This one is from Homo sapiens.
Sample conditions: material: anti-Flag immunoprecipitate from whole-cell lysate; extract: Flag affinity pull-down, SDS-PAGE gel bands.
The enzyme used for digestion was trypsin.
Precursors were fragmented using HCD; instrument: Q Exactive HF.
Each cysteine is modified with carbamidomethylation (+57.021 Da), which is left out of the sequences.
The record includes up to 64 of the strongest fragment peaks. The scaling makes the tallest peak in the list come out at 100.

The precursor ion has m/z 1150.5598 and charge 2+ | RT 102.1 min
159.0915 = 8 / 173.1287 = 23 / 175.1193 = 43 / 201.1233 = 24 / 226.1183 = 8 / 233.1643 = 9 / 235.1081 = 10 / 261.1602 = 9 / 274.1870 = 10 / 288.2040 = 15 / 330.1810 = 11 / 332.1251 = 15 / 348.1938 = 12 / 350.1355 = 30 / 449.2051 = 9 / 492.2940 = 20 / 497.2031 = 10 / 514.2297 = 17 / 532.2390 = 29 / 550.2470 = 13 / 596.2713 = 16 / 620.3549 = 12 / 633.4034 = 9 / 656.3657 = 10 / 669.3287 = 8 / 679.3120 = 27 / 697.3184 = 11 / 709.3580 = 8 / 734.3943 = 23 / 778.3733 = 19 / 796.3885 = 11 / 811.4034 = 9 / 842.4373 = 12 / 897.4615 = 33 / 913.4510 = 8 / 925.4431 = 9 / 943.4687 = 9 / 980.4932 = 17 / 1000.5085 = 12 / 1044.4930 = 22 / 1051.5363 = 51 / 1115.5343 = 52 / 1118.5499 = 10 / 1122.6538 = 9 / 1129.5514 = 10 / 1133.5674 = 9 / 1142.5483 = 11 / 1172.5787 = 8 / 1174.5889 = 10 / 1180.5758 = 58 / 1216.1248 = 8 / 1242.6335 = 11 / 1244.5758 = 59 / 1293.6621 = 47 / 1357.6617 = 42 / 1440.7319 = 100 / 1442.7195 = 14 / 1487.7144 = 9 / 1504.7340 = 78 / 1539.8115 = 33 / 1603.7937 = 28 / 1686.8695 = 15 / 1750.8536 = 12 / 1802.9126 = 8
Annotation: y(1)+ at 175.1193 | y(2)+ at 288.2040 | y(4)+ at 492.2940 | y(5)+ at 620.3549 | y(6)+ at 734.3943 | y(7)+ at 897.4615 | y(8)+ at 1044.4930 | y(9)+ at 1115.5343 | y(10)+ at 1244.5758 | y(11)+ at 1357.6617 | y(12)+ at 1504.7340 | y(13)+ at 1603.7937 | y(14)+ at 1750.8536 | b(2)+ at 201.1233 | b(3)+ at 348.1938 | b(5)+ at 550.2470 | b(6)+ at 697.3184 | b(7)+ at 796.3885 | b(8)+ at 943.4687 | y(8)-CH4SO+ at 980.4932 | y(9)-CH4SO+ at 1051.5363 | y(10)-CH4SO+ at 1180.5758 | y(11)-CH4SO+ at 1293.6621 | y(12)-CH4SO+ at 1440.7319 | y(12)-NH3+ at 1487.7144 | y(14)-CH4SO+ at 1686.8695 | b(3)-H2O+ at 330.1810 | b(5)-H2O+ at 532.2390 | b(6)-H2O+ at 679.3120 | b(7)-H2O+ at 778.3733 | b(8)-H2O+ at 925.4431 | a(2)+ at 173.1287 | a(6)+ at 669.3287 | int(IF-CO) at 233.1643 | int(FS) at 235.1081 | int(IF) at 261.1602 | int(FSD-H2O) at 332.1251 | int(FSD) at 350.1355 | int(SDFV) at 449.2051 | int(FSDF) at 497.2031
Peptide matches:
1. SIFSDFVFLEAM[+15.9949]YNQGFIR - near certain, 99%
Mods: oxidation on M12 | Molecular formula: C108H154N24O30S | Calculated monoisotopic mass: 2299.0983 Da | Precursor error: +2.9 ppm | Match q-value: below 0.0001 | From protein: NADH dehydrogenase [ubiquinone] 1 alpha subcomplex subunit 10, mitochondrial (NDUFA10, O95299) | Location: 162-180 | Neutral mass: 2299.105 Da | Residues whose order the peaks leave open: S1-I2, S4-D5, G16-F17